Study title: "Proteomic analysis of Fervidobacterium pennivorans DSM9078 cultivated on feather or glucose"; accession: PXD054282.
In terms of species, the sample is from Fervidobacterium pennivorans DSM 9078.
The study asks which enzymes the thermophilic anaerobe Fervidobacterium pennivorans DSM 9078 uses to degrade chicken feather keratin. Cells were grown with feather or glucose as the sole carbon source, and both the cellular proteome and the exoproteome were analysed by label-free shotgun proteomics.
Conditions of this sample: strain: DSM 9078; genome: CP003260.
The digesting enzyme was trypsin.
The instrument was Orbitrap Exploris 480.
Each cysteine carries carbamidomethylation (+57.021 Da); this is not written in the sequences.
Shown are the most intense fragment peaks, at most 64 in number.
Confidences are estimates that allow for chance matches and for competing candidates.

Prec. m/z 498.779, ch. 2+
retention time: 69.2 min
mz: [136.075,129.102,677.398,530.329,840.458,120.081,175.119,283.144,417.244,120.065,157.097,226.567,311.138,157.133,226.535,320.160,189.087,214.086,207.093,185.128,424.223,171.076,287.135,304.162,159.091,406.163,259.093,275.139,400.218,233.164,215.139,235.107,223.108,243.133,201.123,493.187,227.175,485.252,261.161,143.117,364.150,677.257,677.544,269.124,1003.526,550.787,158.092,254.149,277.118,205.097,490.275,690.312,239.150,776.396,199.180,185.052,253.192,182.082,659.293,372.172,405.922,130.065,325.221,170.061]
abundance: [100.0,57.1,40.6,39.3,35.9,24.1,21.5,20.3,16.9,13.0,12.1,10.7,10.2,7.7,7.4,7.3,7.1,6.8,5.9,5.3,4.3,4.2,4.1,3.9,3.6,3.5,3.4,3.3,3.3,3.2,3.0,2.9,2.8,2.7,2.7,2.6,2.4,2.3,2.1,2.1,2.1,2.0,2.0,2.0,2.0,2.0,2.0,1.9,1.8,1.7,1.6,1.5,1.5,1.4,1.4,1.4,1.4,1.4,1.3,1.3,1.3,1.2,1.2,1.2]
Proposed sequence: GVYFIIER [0.99]
Modifications: none
Calculated mass: 995.5440 Da
Intensity explained: 76%
Backbone bonds with an ion: 6 of 7
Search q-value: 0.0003
Taxon: Fervidobacterium pennivorans
Order not fixed by the main ion series: G1-V2
Matched peaks: immonium F (120.081); a2 (129.102); immonium Y (136.075); b2 (157.097); y1-NH3 (158.092); y1 (175.119); II-CO internal (199.180); IE-CO internal (215.139); II internal (227.175); FI-CO internal (233.164); IE internal (243.133); FI internal (261.161); YF-CO internal (283.144); y2-NH3 (287.135); y2 (304.162); YF internal (311.138); b3 (320.160); y3-NH3 (400.218); y3 (417.244); YFI internal (424.223); y4 (530.329); y5 (677.398); y6 (840.458)